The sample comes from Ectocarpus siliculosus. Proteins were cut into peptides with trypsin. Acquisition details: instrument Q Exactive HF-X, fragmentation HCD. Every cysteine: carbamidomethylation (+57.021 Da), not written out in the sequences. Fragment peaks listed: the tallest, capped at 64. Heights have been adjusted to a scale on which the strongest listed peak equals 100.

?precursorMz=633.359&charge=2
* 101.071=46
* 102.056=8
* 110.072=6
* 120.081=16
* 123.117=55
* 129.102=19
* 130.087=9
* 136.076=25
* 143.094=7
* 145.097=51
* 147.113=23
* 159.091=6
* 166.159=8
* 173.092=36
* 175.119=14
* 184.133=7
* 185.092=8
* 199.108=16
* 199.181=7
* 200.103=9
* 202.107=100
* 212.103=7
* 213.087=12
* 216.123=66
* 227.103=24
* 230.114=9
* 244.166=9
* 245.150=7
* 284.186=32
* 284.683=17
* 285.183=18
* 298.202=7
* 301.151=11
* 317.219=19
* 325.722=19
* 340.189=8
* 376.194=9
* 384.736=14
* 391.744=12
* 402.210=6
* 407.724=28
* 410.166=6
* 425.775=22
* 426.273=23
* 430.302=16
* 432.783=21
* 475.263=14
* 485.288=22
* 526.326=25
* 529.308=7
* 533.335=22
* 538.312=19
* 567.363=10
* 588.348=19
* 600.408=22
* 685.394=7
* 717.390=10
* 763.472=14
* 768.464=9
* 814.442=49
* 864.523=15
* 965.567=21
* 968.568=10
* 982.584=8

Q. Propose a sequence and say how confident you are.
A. TAQTTYGILGIK (prob. 99%)

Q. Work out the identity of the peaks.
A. 145.097: a2, 101.071: Q immonium, 173.092: b2, 136.076: Y immonium, 147.113: y1, 600.408: y6, 965.567: y9, 129.102: y1-H2O, 538.312: y10-H2O++, 317.219: y3, 430.302: y4, 864.523: y8, 763.472: y7, 301.151: b3, 130.087: y1-NH3
Another precursor seems to contribute: AATEGDPDAGSIPEIVSNR, 3+, precursor 633.64. Ions: 175.119: y1, 376.194: y3, 475.263: y4, 588.348: y5, 717.390: y6, 814.442: y7